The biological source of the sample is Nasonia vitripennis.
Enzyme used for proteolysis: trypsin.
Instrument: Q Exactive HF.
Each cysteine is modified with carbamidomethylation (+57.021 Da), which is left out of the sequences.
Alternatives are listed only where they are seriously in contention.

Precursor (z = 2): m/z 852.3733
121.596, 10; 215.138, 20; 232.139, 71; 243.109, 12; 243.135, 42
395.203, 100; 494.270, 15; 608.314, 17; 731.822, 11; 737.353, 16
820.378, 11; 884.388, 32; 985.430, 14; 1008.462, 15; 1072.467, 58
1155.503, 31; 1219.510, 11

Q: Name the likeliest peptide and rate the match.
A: IENQM[+15.9949]STM[+15.9949]ENVYGR
Confidence: confident, 99%

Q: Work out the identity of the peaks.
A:
mz,ion
232.139,y2
395.203,y3
494.270,y4
608.314,y5
737.353,y6
884.388,y7
985.430,y8
1072.467,y9
1219.510,y10
243.135,b2
1155.503,y10-CH4SO
215.138,a2
243.109,int(NQ)